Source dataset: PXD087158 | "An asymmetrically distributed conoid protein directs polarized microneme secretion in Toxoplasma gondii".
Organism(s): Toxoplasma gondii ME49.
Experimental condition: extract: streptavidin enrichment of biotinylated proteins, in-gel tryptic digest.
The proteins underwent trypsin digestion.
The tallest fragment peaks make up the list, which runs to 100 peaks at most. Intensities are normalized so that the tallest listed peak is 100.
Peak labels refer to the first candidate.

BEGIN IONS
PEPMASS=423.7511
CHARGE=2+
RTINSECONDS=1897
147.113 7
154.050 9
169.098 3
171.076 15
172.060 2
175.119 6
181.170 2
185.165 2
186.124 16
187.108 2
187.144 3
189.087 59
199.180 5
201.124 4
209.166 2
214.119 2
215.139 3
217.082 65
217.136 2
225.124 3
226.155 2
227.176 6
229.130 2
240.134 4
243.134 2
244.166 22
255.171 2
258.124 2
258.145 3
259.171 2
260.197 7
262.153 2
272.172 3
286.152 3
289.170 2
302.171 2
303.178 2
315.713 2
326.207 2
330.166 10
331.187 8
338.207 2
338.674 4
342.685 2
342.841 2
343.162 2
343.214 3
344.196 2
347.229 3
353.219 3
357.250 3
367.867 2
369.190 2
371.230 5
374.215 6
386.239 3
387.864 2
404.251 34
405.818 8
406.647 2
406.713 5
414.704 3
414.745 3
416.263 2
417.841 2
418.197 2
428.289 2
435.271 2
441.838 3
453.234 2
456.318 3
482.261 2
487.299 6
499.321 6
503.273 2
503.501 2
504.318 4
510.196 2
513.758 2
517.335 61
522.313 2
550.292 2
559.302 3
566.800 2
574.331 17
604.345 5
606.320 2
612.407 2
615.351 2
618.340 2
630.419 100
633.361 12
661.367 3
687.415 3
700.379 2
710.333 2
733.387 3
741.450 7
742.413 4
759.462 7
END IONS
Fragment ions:
mz,ion
147.113,y1
189.087,a2
199.180,internal IL-CO
201.124,internal SL
215.139,internal EI-CO
217.082,b2
225.124,internal EI-H2O
227.176,internal IL
240.134,internal LGS-H2O
243.134,internal EI
258.145,internal LGS
259.171,y5^2
260.197,y2
302.171,a3
315.713,y6^2
330.166,b3
347.229,y3
371.230,y7-H2O^2
386.239,y4-H2O
404.251,y4
414.745,prec-H2O^2
482.261,b5-H2O
499.321,y5-H2O
517.335,y5
612.407,y6-H2O
630.419,y6
741.450,y7-H2O
759.462,y7
Assignment: SEILGSLK - very high
Mass error: +2.1 ppm; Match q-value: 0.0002; Precursor neutral mass: 845.488 Da; Stretches of unproven order: none